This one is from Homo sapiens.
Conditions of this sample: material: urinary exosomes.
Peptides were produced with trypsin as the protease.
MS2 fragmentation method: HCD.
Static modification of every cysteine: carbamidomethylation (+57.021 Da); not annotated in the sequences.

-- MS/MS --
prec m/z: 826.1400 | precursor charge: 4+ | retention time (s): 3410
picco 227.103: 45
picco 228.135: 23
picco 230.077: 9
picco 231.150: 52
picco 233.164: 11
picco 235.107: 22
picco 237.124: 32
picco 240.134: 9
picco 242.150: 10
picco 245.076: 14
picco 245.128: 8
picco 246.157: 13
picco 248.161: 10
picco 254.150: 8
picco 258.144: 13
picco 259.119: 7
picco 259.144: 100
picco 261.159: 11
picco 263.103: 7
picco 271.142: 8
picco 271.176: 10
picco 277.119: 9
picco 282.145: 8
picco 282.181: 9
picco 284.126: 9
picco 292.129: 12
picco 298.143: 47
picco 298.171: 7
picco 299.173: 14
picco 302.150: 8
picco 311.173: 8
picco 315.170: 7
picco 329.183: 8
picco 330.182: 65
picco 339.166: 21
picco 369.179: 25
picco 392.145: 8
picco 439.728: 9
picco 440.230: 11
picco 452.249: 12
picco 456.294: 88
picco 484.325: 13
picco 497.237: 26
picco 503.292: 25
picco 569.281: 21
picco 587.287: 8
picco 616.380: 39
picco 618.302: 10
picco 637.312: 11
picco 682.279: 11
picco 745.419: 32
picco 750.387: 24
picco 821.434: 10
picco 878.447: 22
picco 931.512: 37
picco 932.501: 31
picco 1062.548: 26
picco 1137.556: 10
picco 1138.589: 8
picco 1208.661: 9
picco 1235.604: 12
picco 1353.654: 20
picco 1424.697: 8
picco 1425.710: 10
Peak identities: [(246.157, "y2 +AR"), (503.292, "y5 +SAV"), (616.380, "y6 +L"), (745.419, "y7 +E"), (931.512, "y8 +W"), (1062.548, "y9 +M"), (1353.654, "y11 +YQ"), (1424.697, "y12 +A"), (258.144, "b3 +LSG"), (315.170, "b4 +G"), (587.287, "y10-NH3++"), (240.134, "b3-H2O"), (1425.710, "y12 13C")]
Top candidate: LSGGDDDAAGQFFPEAAQVAYQMWELSAVAR picked at isotope +1
Assignment confidence: 90%
Mods: none; Formula: C146H214N38O48S; Monoisotopic mass: 3299.5193 Da; Source protein: Annexin A6 (ANXA6, P08133); Position in protein: 320-350; Residues the ladder does not order: L1-G3, D5-V19, Y21-Q22, S27-V29, A30-R31